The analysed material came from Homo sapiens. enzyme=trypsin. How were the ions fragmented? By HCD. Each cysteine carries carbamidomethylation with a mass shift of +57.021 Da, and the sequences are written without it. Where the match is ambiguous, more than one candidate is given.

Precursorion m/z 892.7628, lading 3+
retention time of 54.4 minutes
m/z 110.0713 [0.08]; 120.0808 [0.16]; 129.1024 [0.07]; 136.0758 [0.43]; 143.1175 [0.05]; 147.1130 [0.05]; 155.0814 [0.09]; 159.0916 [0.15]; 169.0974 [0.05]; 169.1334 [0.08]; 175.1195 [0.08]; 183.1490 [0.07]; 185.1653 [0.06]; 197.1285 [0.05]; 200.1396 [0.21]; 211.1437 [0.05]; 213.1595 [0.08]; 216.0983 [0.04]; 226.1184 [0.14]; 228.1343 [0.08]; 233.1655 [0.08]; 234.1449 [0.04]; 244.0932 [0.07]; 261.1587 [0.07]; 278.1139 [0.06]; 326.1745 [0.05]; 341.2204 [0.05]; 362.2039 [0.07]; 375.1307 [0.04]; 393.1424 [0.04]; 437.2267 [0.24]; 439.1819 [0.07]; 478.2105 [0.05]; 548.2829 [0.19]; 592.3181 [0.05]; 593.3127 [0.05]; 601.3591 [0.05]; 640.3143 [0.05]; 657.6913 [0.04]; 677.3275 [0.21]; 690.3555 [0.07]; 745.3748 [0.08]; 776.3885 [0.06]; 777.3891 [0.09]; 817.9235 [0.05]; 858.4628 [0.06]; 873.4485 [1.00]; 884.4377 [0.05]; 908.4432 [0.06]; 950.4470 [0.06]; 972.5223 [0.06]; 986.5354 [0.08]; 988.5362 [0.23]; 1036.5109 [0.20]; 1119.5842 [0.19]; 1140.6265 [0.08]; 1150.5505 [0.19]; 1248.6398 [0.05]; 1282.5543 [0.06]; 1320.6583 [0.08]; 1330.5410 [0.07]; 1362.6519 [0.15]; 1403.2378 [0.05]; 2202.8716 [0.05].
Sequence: NLLNHPWIMQDYNYPVEWQSK with an M+1 precursor (prob. 0.90)
Modifications: none
Intensity explained: 66%
From protein: Maternal embryonic leucine zipper kinase (MELK, Q14680)
Protein positions: 256-276
Neutral mass: 2675.267 Da (M+1 peak)
Fragment annotation:
m/z 873.4485: y7
m/z 136.0758: Y immonium
m/z 437.2267: y7^2
m/z 988.5362: b8
m/z 677.3275: y5
m/z 200.1396: a2
m/z 1036.5109: y8
m/z 548.2829: y4
m/z 1119.5842: b9
m/z 1150.5505: y9
m/z 159.0916: W immonium
m/z 1362.6519: b11
m/z 777.3891: y6 13C
m/z 110.0713: H immonium
m/z 169.1334: internal PV-CO
m/z 228.1343: b2
m/z 129.1024: y1-H2O
m/z 362.2039: y3
m/z 244.0932: internal QD
m/z 776.3885: y6
m/z 278.1139: internal YN
m/z 950.4470: b15^2
m/z 341.2204: b3
m/z 147.1130: y1
m/z 197.1285: internal PV
m/z 592.3181: b5
m/z 234.1449: y2
m/z 375.1307: internal MQD
m/z 216.0983: internal QS
m/z 393.1424: internal DYN